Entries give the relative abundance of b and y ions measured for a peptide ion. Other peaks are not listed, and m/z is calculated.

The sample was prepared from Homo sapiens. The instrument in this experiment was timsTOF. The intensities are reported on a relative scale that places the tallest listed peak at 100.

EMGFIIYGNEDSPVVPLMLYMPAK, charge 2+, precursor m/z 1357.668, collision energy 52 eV
218.150|90.19 [y2] 315.203|100.00 [y3] 446.243|57.37 [y4] 465.180|59.81 [b4]
578.264|76.22 [b5] 609.307|90.97 [y5] 691.348|96.73 [b6] 722.391|44.26 [y6]
854.412|23.77 [b7] 911.433|50.83 [b8] 1063.568|30.32 [y9] 1356.578|40.99 [b12]
1358.757|28.69 [y12] 1445.790|47.53 [y13] 1651.767|21.31 [b15]

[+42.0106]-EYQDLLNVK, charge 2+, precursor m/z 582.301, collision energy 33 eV
246.181|13.02 [y2] 335.124|38.79 [b2] 360.224|41.67 [y3] 463.182|28.93 [b3]
473.308|100.00 [y4] 578.209|35.45 [b4] 586.392|21.81 [y5] 691.293|17.88 [b5]
701.419|74.07 [y6] 804.377|10.46 [b6] 829.478|81.69 [y7] 918.420|5.91 [b7]
992.541|21.22 [y8] 1017.489|7.42 [b8]

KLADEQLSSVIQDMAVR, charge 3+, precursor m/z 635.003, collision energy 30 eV
313.223|22.28 [b3] 343.179|72.27 [b6(2+)] 345.224|44.09 [y3] 399.721|48.63 [b7(2+)]
416.721|66.80 [y7(2+)] 428.250|28.17 [b4] 443.237|48.19 [b8(2+)] 466.255|77.73 [y8(2+)]
476.265|43.63 [y4] 557.293|66.80 [b5] 591.292|52.29 [y5] 592.830|66.36 [b11(2+)]
685.352|27.27 [b6] 719.350|100.00 [y6] 779.893|34.08 [b14(2+)] 795.893|41.82 [y14(2+)]
798.436|40.45 [b7] 832.435|37.72 [y7] 885.468|26.37 [b8] 931.503|33.18 [y8]
972.500|22.73 [b9] 1018.535|12.27 [y9] 1071.568|12.73 [b10] 1105.567|22.73 [y10]
1184.652|24.55 [b11] 1218.651|15.91 [y11] 1427.738|10.00 [b13]

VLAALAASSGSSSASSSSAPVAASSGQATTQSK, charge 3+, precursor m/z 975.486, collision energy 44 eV
284.197|99.00 [b3] 355.234|57.29 [b4] 463.251|60.18 [y4] 468.318|82.53 [b5]
539.355|45.62 [b6] 564.299|85.42 [y5] 610.392|100.00 [b7] 635.336|50.47 [y6]
666.841|66.00 [y14(2+)] 697.424|46.59 [b8] 784.456|48.53 [b9] 820.416|51.47 [y8]
876.424|75.71 [y19(2+)] 907.448|36.88 [y9] 994.480|35.91 [y10] 1065.517|33.97 [y11]
1136.554|62.12 [y12] 1158.033|61.17 [y26(2+)] 1193.552|57.29 [y27(2+)] 1332.675|44.65 [y14]
1577.777|83.47 [y17]

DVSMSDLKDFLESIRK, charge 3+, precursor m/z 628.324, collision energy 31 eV
303.214|45.00 [y2] 503.330|43.12 [y4] 504.280|36.25 [y8(2+)] 632.373|47.51 [y5]
725.899|65.62 [y12(2+)] 791.419|86.23 [y13(2+)] 834.935|100.00 [y14(2+)] 892.525|36.25 [y7]
1007.552|30.00 [y8] 1135.647|43.12 [y9]

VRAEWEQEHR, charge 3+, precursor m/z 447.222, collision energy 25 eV
312.178|50.00 [y2] 327.214|60.01 [b3] 441.220|100.00 [y3] 569.279|62.01 [y4]
642.336|56.01 [b5] 698.322|35.01 [y5] 771.378|38.99 [b6]

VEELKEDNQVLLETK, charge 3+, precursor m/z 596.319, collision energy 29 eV
229.118|43.14 [b2] 248.160|46.07 [y2] 351.723|46.56 [y6(2+)] 358.161|50.98 [b3]
377.203|47.07 [y3] 415.753|67.63 [y7(2+)] 471.245|26.95 [b4] 479.230|53.91 [b8(2+)]
490.287|27.44 [y4] 543.259|79.88 [b9(2+)] 603.371|100.00 [y5] 658.856|54.88 [y11(2+)]
702.440|29.42 [y6] 715.398|23.03 [y12(2+)] 728.383|30.40 [b6] 779.920|92.63 [y13(2+)]
830.498|41.67 [y7] 843.409|17.65 [b7] 844.441|41.19 [y14(2+)] 944.541|27.44 [y8]
957.452|28.44 [b8] 1059.568|15.20 [y9] 1085.511|43.14 [b9] 1184.579|43.14 [b10]
1188.611|29.91 [y10]

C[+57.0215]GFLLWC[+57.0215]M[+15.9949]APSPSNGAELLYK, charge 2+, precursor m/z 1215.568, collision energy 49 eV
365.128|100.00 [b3] 423.260|51.07 [y3] 478.212|83.69 [b4] 591.296|85.89 [b5]
777.375|73.93 [b6] 793.445|59.77 [y7] 1493.730|45.65 [y14]

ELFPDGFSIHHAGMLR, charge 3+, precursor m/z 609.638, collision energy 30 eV
243.134|16.10 [b2] 342.684|12.52 [y6(2+)] 390.202|6.34 [b3] 476.265|19.19 [y4]
511.272|21.30 [y9(2+)] 547.302|15.93 [y5] 613.317|28.61 [y11(2+)] 670.830|22.92 [y12(2+)]
684.361|13.66 [y6] 719.356|100.00 [y13(2+)] 770.356|8.13 [b14(2+)] 792.891|12.68 [y14(2+)]
821.420|13.66 [y7] 934.504|11.87 [y8] 1021.536|7.48 [y9] 1168.604|5.20 [y10]